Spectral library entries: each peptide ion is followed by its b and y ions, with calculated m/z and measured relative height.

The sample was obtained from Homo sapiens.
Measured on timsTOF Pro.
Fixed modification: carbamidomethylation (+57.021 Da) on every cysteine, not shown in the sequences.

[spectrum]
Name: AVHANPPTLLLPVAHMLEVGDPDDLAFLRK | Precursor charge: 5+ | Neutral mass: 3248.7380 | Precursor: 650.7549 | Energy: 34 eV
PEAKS
308.1717 48% "b3"
379.2088 10% "b4"
416.2980 19% "y3"
451.2481 43% "b9^2"
493.2518 23% "b5"
537.8007 100% "y9^2"
563.3664 35% "y4"
590.3045 36% "b6"
623.8250 34% "y11^2"
634.4035 41% "y5"
747.4875 18% "y6"
788.4050 18% "b8"
859.9427 46% "y15^2"
862.5145 59% "y7"
901.4890 22% "b9"
963.9907 38% "y17^2"
977.5414 30% "y8"
1014.5731 51% "b10"
1062.0514 22% "y19^2"
1074.5942 25% "y9"
1246.6426 46% "y11"

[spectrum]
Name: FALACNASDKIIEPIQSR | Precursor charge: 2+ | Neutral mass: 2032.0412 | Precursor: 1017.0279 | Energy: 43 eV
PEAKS
600.3464 73% "y5"
677.3076 20% "b6"
748.3447 94% "b7"
842.4730 51% "y7"
1083.6521 100% "y9"

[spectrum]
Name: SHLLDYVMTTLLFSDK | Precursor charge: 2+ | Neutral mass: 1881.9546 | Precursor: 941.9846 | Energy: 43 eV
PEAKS
225.0982 85% "b2"
338.1823 100% "b3"
349.1718 61% "y3"
451.2664 53% "b4"
496.2402 31% "y4"
566.2933 51% "b5"
609.3243 57% "y5"
722.4083 17% "y6"
729.3566 36% "b6"
823.4560 39% "y7"
828.4250 32% "b7"
924.5037 26% "y8"
959.4655 17% "b8"
1055.5442 6% "y9"
1060.5132 6% "b9"
1154.6125 6% "y10"
1161.5609 15% "b10"
1274.6449 28% "b11"
1317.6759 22% "y11"
1387.7290 23% "b12"
1432.7029 7% "y12"
1545.7869 23% "y13"
1658.8710 7% "y14"

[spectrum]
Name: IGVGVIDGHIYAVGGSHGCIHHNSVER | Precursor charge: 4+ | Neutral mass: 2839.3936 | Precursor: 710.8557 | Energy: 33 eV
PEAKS
327.2027 36% "b4"
424.7349 38% "b9^2"
490.2620 29% "y4"
598.3271 48% "b12^2"
604.3049 39% "y5"
604.7831 70% "y10^2"
673.3126 100% "y11^2"
711.4036 64% "b8"
741.3638 27% "y6"
773.8500 30% "y14^2"
823.3842 48% "y15^2"
848.4625 64% "b9"
858.9028 14% "y16^2"
878.4227 29% "y7"
940.4344 50% "y17^2"
961.5466 43% "b10"
991.5068 14% "y8"
996.9765 62% "y18^2"
1065.5060 65% "y19^2"
1151.5302 55% "y21^2"

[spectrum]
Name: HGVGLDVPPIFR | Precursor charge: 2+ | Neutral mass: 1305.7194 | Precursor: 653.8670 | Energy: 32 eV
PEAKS
294.1561 60% "b3"
322.1874 25% "y2"
351.1775 67% "b4"
435.2714 8% "y3"
464.2616 36% "b5"
532.3242 38% "y4"
579.2885 46% "b6"
629.3770 100% "y5"
678.3569 33% "b7"
728.4454 71% "y6"
775.4097 22% "b8"
843.4723 29% "y7"
872.4625 32% "b9"
1013.5778 60% "y9"
1112.6462 44% "y10"
1169.6677 53% "y11"

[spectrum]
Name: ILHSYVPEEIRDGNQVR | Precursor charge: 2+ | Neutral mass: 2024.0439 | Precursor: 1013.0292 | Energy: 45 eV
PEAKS
451.2664 62% "b4"
573.3104 26% "y5"
688.3373 100% "y6"
957.5225 93% "y8"
1086.5651 76% "y9"

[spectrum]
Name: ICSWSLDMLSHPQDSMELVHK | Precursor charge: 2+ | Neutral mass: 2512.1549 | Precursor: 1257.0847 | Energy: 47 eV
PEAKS
284.1717 43% "y2"
383.2401 46% "y3"
625.3668 41% "y5"
747.3494 100% "b6"
843.4393 65% "y7"
862.3763 60% "b7"
1106.5009 43% "b9"
1183.5776 22% "y10"
1193.5330 16% "b10"
1520.7526 54% "y13"

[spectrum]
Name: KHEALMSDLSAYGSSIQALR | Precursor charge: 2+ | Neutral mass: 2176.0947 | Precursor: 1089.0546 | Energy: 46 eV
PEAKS
266.1612 56% "b2"
359.2401 79% "y3"
395.2037 84% "b3"
466.2408 90% "b4"
487.2987 86% "y4"
579.3250 100% "b5"
687.4148 19% "y6"
710.3654 90% "b6"
774.4468 63% "y7"
797.3975 54% "b7"
831.4683 94% "y8"
912.4244 83% "b8"
994.5316 83% "y9"
1025.5084 79% "b9"
1112.5405 21% "b10"
1152.6007 54% "y11"
1183.5776 19% "b11"
1265.6848 36% "y12"
1403.6624 56% "b13"